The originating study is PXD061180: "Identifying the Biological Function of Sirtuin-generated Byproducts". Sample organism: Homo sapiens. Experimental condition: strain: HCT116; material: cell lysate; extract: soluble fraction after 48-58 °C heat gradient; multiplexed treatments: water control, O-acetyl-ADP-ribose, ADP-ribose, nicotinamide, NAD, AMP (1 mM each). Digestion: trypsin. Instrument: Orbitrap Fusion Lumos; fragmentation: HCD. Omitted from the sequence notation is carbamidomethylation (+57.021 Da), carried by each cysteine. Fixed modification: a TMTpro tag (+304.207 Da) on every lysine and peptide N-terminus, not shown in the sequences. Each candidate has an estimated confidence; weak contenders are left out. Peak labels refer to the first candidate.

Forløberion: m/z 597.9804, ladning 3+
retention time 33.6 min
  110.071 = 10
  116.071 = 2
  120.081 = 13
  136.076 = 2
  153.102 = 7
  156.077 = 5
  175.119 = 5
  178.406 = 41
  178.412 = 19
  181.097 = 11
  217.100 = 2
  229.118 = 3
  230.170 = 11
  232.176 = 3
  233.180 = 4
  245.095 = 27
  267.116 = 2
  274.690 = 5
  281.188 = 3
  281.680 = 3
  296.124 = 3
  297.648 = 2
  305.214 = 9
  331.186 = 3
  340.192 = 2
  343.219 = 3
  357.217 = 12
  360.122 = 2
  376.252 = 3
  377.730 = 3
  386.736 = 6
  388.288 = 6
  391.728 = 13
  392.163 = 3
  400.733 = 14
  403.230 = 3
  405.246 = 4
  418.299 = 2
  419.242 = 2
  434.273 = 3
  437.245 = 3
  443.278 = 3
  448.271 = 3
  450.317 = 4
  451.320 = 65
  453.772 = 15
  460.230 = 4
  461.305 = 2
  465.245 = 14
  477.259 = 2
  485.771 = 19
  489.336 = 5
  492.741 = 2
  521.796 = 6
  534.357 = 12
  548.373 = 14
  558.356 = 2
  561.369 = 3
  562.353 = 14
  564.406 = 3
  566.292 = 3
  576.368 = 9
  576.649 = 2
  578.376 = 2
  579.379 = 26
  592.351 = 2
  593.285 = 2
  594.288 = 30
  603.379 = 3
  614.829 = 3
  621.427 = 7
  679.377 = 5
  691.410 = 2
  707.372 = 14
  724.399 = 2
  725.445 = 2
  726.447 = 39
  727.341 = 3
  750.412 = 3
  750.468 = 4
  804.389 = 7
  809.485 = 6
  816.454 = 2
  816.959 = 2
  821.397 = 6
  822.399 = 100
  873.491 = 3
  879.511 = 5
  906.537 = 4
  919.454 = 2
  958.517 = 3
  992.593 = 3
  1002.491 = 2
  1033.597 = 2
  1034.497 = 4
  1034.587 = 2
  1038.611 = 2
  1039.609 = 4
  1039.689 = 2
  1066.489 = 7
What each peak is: Imm-F = 120.081, internal PM(+15.99)-CO = 217.100, internal ID = 229.118, internal PM(+15.99) = 245.095, y2-NH3(2+) = 281.680, intact tag = 305.214, internal DPM(+15.99) = 360.122, internal PM(+15.99)F = 392.163, y4-CH4SO(2+) = 405.246, y4(2+) = 437.245, y1 = 451.320, y5-CH4SO(2+) = 453.772, b1 = 465.245, y5-NH3(2+) = 477.259, y5(2+) = 485.771, y2-H2O = 561.369, y2-NH3 = 562.353, a2 = 566.292, precursor-CH4SO(3+) = 576.649, y2 = 579.379, b2 = 594.288, a3 = 679.377, b3 = 707.372, y3 = 726.447, b4-H2O = 804.389, y4-CH4SO = 809.485, b4 = 822.399, y4 = 873.491, y5-CH4SO = 906.537, b5 = 919.454, b6-CH4SO = 1002.491, b6 = 1066.489
Top hit: CEIDPM(+15.99)FQK (99%)
Modified residues: oxidation on M6
Mass error: +0.1 ppm
Bond coverage: 8 of 8
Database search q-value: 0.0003
From protein: Condensin complex subunit 2 (NCAPH, Q15003)
Position in protein: 239-247
Protein's organism: Homo sapiens
Observed mass: 1790.919 Da